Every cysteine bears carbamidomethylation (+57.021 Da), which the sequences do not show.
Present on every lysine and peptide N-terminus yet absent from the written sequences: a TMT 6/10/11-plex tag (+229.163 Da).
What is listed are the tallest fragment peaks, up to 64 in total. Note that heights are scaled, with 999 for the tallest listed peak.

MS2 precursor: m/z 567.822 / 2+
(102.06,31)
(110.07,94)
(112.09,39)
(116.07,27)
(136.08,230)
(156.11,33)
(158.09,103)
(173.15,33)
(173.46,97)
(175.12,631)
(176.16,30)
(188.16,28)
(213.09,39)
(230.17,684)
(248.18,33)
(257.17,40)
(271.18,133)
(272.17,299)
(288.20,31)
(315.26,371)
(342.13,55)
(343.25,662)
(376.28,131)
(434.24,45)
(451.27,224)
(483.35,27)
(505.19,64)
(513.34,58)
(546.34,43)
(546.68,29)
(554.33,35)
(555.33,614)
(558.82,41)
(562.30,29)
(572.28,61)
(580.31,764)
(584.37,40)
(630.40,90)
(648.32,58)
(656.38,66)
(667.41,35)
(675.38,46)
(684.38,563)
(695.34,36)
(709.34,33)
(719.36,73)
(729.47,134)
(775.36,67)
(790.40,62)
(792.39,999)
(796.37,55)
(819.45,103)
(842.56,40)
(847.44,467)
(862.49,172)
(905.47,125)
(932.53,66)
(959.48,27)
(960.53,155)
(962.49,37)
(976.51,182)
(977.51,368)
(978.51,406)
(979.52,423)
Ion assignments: {"175.12": "y1+ +R", "288.20": "y2+ +L", "451.27": "y3+ +Y", "580.31": "y4+ +E", "695.34": "y5+ +D", "792.39": "y6+ +P", "343.25": "b1+ +L", "555.33": "b3+ +PD", "684.38": "b4+ +E", "847.44": "b5+ +Y", "960.53": "b6+ +L", "158.09": "y1-NH3+", "271.18": "y2-NH3+", "434.24": "y3-NH3+", "562.30": "y4-H2O+", "775.36": "y6-NH3+", "315.26": "a1+", "656.38": "a4+", "819.45": "a5+", "932.53": "a6+", "558.82": "precursor-H2O++", "213.09": "PD internal", "342.13": "PDE internal", "505.19": "PDEY internal", "102.06": "imm. E", "112.09": "imm. R-NH3", "136.08": "imm. Y", "230.17": "tag ion"}
Putative IDs:
1. LPDEYLR (secure, 99%)
Molecular formula: C49[13C]4H84N11[15N]O15 | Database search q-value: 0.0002 | Protein: EF-hand domain-containing family member B (EFHB, Q8N7U6) | Position in protein: 533-539 | Organism: Homo sapiens | Precursor neutral mass: 1133.629 Da | Order taken from the database: none

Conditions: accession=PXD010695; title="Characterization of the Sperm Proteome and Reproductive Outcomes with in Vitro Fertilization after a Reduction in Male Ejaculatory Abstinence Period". The origin of the sample is Homo sapiens. Sample conditions: material: sperm from semen; clinical group: normal. Digestion was done with trypsin. Mass spectrometer Orbitrap Fusion, fragmentation HCD.